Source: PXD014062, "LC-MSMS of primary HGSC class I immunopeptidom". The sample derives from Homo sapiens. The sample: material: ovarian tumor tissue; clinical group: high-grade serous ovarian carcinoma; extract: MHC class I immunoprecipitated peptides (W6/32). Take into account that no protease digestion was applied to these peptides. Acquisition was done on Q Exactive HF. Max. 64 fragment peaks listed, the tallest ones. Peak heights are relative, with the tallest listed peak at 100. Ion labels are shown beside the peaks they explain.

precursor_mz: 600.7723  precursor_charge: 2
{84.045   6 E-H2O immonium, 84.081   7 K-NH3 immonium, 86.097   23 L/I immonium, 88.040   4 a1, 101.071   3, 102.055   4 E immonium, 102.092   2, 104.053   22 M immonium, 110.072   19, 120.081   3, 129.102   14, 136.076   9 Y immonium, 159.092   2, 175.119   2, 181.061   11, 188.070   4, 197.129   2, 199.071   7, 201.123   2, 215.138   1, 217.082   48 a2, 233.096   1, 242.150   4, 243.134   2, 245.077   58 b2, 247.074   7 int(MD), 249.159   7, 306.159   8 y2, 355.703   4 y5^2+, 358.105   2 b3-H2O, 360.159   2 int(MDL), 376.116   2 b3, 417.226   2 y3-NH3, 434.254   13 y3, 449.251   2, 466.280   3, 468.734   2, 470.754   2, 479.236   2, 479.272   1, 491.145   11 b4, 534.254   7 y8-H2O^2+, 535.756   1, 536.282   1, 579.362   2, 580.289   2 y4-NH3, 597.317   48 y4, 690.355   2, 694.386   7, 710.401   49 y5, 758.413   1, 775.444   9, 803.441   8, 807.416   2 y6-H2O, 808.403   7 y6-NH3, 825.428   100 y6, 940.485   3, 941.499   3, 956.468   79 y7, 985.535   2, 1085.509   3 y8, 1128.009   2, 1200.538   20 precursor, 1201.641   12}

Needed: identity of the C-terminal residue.
M (methionine).

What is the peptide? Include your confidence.
DEMDLYKRM, 99%

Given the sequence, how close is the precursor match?
Error -1.2 ppm vs. calculated m/z 600.7730.